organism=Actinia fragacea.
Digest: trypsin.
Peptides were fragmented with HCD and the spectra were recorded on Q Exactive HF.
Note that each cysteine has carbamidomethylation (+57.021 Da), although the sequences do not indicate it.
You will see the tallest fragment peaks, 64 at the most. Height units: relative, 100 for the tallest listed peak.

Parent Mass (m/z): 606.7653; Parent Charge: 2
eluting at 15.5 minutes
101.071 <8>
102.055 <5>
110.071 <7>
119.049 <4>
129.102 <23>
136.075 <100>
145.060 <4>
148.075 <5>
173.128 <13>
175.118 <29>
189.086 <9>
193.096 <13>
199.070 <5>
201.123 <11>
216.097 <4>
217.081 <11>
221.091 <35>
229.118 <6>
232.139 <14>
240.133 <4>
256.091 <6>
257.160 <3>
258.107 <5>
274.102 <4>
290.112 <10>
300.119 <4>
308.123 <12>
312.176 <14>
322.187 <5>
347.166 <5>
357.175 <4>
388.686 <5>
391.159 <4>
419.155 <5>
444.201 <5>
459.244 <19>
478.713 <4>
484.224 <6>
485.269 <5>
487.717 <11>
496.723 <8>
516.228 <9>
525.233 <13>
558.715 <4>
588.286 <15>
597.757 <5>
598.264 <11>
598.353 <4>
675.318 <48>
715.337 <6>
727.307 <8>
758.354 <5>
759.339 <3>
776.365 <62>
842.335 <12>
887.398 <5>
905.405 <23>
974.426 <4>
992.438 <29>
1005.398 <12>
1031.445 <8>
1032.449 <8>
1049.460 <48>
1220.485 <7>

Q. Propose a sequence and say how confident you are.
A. YGSETSEFHR (very high, 99%)

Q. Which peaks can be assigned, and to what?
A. 175.118 (y1) | 312.176 (y2) | 459.244 (y3) | 588.286 (y4) | 675.318 (y5) | 776.365 (y6) | 388.686 (y6 2+) | 905.405 (y7) | 992.438 (y8) | 496.723 (y8 2+) | 1049.460 (y9) | 525.233 (y9 2+) | 221.091 (b2) | 308.123 (b3) | 758.354 (y6-H2O) | 759.339 (y6-NH3) | 887.398 (y7-H2O) | 444.201 (y7-H2O 2+) | 974.426 (y8-H2O) | 487.717 (y8-H2O 2+) | 1031.445 (y9-H2O) | 516.228 (y9-H2O 2+) | 290.112 (b3-H2O) | 419.155 (b4-H2O) | 193.096 (a2) | 597.757 (prec-H2O 2+) | 145.060 (internal-GS) | 189.086 (internal-TS) | 199.070 (internal-SE-H2O) | 217.081 (internal-SE) | 256.091 (internal-GSE-H2O) | 274.102 (internal-GSE) | 102.055 (immonium E) | 110.071 (immonium H) | 136.075 (immonium Y) | 1032.449 (y9-H2O 13C)

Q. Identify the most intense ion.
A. m/z 136.075 is due to immonium Y, that is, the immonium ion of tyrosine.